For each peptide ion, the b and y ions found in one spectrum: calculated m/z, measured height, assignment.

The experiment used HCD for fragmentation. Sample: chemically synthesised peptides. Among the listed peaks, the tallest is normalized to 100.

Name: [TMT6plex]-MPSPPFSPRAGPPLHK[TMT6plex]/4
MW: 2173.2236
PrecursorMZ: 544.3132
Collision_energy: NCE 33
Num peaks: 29
257.171 82 y2 2+
361.211 29 b1
376.276 61 y1
410.766 3 y5 2+
430.261 2 y10 3+
458.263 1 b2
474.795 1 y7 2+
511.635 9 y12 3+
513.335 64 y2
543.986 41 y13 3+
545.295 100 b3
572.996 2 y14 3+
600.326 3 b15 3+
601.372 11 y9 2+
605.347 4 y15 3+
613.831 2 b9 2+
626.419 9 y3
644.888 13 y10 2+
649.350 1 b10 2+
677.861 91 b11 2+
718.422 15 y11 2+
723.471 5 y4
726.387 4 b12 2+
766.949 35 y12 2+
774.913 2 b13 2+
815.475 5 y13 2+
831.455 28 b14 2+
858.991 1 y14 2+
907.517 1 y15 2+

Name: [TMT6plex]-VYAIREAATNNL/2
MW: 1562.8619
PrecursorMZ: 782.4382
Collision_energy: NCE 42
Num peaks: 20
132.102 5 y1
246.145 11 y2
329.239 85 b1
360.188 3 y3
461.235 2 y4
481.287 14 b6 2+
492.302 48 b2
516.806 8 b7 2+
552.324 8 b8 2+
563.339 100 b3
602.848 6 b9 2+
659.869 26 b10 2+
676.423 57 b4
716.891 14 b11 2+
888.453 6 y8
961.567 2 b6
1001.537 5 y9
1072.575 11 y10
1235.638 29 y11
1318.732 3 b10

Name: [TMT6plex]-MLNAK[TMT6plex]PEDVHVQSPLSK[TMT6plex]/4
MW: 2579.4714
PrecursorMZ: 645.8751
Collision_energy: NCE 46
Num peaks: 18
337.226 1 y4 2+
361.211 11 b1
376.276 12 y1
463.308 27 y2
474.295 6 b2
508.820 32 b5 2+
576.392 10 y3
588.338 9 b3
621.868 6 b7 2+
659.375 6 b4
673.445 18 y4
679.381 100 b8 2+
728.915 12 b9 2+
760.477 8 y5
797.445 2 b10 2+
888.535 2 y6
987.604 1 y7
1016.633 1 b5

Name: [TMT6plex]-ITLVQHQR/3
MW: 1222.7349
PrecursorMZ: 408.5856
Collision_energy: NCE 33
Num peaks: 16
175.119 36 y1
220.622 16 y3 2+
284.651 1 y4 2+
303.178 27 y2
334.185 4 y5 2+
343.254 22 b1
440.236 64 y3
444.302 89 b2
461.290 1 b6 2+
557.386 100 b3
568.295 53 y4
656.454 27 b4
667.363 16 y5
780.448 2 y6
784.513 8 b5
881.495 2 y7

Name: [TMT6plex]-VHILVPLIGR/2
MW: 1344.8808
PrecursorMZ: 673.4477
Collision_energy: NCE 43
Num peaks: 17
175.119 52 y1
232.140 15 y2
329.239 96 b1
345.224 9 y3
396.271 18 b5 2+
444.797 4 b6 2+
466.298 100 b2
509.332 4 y9 2+
555.361 72 y5
579.382 58 b3
654.430 27 y6
692.466 54 b4
767.514 57 y7
791.534 34 b5
880.598 41 y8
1001.671 5 b7
1017.657 63 y9

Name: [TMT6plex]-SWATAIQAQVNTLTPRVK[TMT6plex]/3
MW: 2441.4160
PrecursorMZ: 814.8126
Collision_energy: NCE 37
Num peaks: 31
317.202 46 b1
364.753 11 y4 2+
376.276 36 y1
471.819 6 y6 2+
475.344 9 y2
503.282 34 b2
574.319 31 b3
579.364 13 y8 2+
628.898 12 y9 2+
675.366 38 b4
692.927 14 y10 2+
728.498 21 y4
746.403 100 b5
792.475 27 y12 2+
829.546 18 y5
849.017 15 y13 2+
859.488 56 b6
884.536 10 y14 2+
935.060 13 y15 2+
942.630 13 y6
970.578 8 y16 2+
987.546 18 b7
1043.677 11 y7
1058.583 17 b8
1063.618 8 y17 2+
1157.720 32 y8
1186.642 10 b9
1256.789 15 y9
1384.847 10 y10
1455.885 11 y11
1583.943 9 y12

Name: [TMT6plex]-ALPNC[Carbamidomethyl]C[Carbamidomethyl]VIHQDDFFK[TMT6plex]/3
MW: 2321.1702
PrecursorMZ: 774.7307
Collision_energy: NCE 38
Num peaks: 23
301.207 46 b1
376.276 49 y1
414.291 100 b2
511.344 2 b3
523.344 27 y2
583.296 18 y7 2+
625.387 23 b4
639.838 2 y8 2+
647.833 4 b9 2+
670.413 36 y3
711.863 3 b10 2+
769.376 6 b11 2+
785.440 34 y4
826.890 4 b12 2+
900.466 27 y5
945.448 27 b6
954.950 3 y13 2+
1011.492 12 y14 2+
1028.525 23 y6
1044.517 24 b7
1157.601 14 b8
1165.584 15 y7
1278.668 5 y8

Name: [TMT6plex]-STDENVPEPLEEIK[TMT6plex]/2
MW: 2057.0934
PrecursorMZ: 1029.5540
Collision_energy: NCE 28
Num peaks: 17
317.202 6 b1
376.276 31 y1
418.250 4 b2
489.360 20 y2
533.277 37 b3
618.402 11 y3
662.319 13 b4
747.445 9 y4
776.362 27 b5
875.431 100 b6
957.582 32 y6
1086.624 4 y7
1101.526 24 b8
1183.677 85 y8
1396.788 7 y10
1440.706 6 b11
1525.831 11 y11

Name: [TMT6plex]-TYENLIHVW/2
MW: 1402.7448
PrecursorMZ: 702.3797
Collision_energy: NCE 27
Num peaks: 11
205.097 3 y1
304.166 5 y2
441.224 16 y3
550.801 100 b7 2+
554.309 2 y4
600.335 52 b8 2+
623.324 3 b3
737.367 8 b4
850.451 27 b5
963.535 66 b6
1100.594 6 b7

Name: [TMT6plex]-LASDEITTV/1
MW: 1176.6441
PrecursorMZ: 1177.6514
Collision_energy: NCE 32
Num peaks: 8
343.254 36 b1
414.291 34 b2
501.323 13 b3
616.350 69 b4
745.393 100 b5
858.477 54 b6
959.525 32 b7
1060.572 12 b8

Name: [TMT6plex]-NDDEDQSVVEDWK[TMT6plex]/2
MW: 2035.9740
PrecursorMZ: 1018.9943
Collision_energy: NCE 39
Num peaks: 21
344.213 16 b1
376.276 38 y1
459.240 33 b2
562.355 100 y2
574.267 49 b3
677.382 18 y3
703.310 13 b4
806.425 17 y4
818.337 55 b5
905.493 15 y5
946.395 16 b6
1004.561 5 y6
1033.427 18 b7
1091.593 8 y7
1132.496 11 b8
1219.652 5 y8
1231.564 7 b9
1334.679 1 y9
1360.607 4 b10
1463.722 1 y10
1475.634 9 b11

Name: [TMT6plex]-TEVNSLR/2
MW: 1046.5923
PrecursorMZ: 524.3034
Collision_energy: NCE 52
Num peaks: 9
175.119 100 y1
288.203 13 y2
331.218 24 b1
375.235 16 y3
460.260 91 b2
559.329 32 b3
588.346 11 y5
673.372 34 b4
717.389 4 y6